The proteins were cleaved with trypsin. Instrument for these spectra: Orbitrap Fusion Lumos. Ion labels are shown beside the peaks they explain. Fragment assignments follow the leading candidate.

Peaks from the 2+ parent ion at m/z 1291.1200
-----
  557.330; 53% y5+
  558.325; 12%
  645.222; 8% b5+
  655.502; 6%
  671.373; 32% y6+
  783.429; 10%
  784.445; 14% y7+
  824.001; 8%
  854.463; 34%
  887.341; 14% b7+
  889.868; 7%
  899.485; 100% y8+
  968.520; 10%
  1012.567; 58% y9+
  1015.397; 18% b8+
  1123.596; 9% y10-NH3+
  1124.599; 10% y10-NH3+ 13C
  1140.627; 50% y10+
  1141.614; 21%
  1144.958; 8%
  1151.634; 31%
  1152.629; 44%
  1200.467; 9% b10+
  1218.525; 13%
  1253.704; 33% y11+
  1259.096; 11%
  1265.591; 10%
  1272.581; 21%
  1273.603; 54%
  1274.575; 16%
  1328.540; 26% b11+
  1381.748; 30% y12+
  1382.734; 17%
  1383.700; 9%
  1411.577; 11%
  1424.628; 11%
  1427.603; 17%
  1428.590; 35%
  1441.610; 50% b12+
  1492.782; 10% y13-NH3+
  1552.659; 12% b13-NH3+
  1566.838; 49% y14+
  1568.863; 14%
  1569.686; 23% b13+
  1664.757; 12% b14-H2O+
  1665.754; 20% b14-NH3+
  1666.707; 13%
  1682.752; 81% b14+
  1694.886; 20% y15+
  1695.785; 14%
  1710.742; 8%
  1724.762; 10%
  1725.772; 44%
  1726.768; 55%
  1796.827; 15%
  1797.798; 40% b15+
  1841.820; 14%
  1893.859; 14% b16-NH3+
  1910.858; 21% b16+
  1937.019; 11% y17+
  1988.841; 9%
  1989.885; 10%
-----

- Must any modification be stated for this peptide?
  Yep: acetylation on the N-terminus.

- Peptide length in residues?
  The peptide is 22 residues long.

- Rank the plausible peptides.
  [Acetyl]-MDNNQNQQGQQLQIDLNPEIAK
Match confidence: near certain